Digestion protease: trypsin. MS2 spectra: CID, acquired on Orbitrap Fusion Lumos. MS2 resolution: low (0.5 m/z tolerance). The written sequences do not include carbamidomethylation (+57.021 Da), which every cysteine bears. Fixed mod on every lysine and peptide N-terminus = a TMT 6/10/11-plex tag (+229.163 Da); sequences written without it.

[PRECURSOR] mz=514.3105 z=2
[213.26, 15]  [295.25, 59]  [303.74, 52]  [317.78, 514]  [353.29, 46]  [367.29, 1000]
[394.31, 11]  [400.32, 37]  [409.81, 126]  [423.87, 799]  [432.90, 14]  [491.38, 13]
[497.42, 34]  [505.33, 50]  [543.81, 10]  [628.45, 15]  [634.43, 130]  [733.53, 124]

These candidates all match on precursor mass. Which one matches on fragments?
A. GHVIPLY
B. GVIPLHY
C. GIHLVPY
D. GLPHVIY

D

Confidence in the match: near certain, 99%
Annotation:
y2	295.25
y3	394.31
b2	400.32
b3	497.42
b4	634.43
b4(2+)	317.78
b5	733.53
b5(2+)	367.29
b6(2+)	423.87
p-18(2+)	505.33